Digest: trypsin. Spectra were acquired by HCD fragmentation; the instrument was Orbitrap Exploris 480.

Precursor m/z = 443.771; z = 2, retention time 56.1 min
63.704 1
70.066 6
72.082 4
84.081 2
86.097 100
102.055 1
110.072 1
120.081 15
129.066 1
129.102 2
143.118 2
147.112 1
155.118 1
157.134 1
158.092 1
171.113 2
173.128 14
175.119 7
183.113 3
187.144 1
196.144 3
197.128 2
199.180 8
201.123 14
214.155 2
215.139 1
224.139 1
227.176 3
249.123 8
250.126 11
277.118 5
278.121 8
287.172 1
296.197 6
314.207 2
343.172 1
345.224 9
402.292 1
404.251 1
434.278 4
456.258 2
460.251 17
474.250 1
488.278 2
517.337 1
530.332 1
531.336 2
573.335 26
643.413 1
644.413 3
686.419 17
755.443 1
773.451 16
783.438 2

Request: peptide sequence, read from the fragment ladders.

The precursor is at m/z 443.771, its charge is 2+, and its neutral mass is 885.527 Da.

y series, C-terminal end first, starting from the mass of water plus a proton (19.018):
y1 175.119: +156.101 = R
y3 345.224: +170.105 = a gap that may be A + V, or G + L/I (this step gives no order)
y4 460.251: +115.027 = D
y5 573.335: +113.084 = L/I
y6 686.419: +113.084 = L/I
y7 773.451: +87.032 = S
Difference between MH+ and the last y ion: 113.08 = L/I

Beginning at a proton (1.007), read the b ions from the N-terminus:
b2 201.123: +200.116 = a gap that may be L/I + S, or T + V (this step gives no order)
b3 314.207: +113.084 = L/I

From these steps alone: LSLLD[170.105 Da]R. Any L could be I.

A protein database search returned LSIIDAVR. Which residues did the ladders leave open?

170.105 = AV (calculated 170.106)
Calculated mass 885.528 Da; observed 885.527 Da.

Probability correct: 99%
Peak annotations: y1+ = 175.119; y3+ = 345.224; y4+ = 460.251; y5+ = 573.335; y5++ = 287.172; y6+ = 686.419; y7+ = 773.451; b2+ = 201.123; b3+ = 314.207; y1-NH3+ = 158.092; y7-H2O+ = 755.443; b2-H2O+ = 183.113; b3-H2O+ = 296.197; a2+ = 173.128; AV-CO internal = 143.118; AV internal = 171.113; II-CO internal = 199.180; II internal = 227.176; immonium V = 72.082; immonium L/I = 86.097